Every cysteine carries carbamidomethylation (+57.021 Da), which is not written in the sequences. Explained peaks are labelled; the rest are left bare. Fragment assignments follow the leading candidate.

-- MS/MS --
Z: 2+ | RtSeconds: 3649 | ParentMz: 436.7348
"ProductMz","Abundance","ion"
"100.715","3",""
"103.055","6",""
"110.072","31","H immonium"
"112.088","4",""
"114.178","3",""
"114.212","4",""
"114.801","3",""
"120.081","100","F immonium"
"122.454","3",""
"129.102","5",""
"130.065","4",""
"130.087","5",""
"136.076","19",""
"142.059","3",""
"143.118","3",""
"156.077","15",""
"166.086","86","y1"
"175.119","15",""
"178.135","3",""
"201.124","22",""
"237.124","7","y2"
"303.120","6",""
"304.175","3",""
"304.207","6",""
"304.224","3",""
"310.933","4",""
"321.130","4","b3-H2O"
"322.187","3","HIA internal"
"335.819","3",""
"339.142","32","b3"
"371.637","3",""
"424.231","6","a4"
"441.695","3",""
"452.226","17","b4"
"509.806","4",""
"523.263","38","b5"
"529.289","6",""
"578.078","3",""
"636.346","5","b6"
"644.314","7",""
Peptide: NSHIAIAF (firm, 98%)
PTMs: none; Chemical formula: C40H61N11O11; Calculated monoisotopic mass: 871.4552 Da; Mass error: -0.2 ppm; Bond coverage: 5 of 7; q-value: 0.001; Taxon: Homo sapiens; Observed mass: 871.455 Da; Termini: one end was not made by the enzyme; Residues whose order the peaks leave open: N1-H3

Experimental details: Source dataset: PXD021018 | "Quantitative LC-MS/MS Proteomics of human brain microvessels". Taxonomy: Homo sapiens. The sample: material: brain microvessels; extract: tryptic peptides (FASP). Protease: trypsin. Instrument: Q Exactive HF, HCD.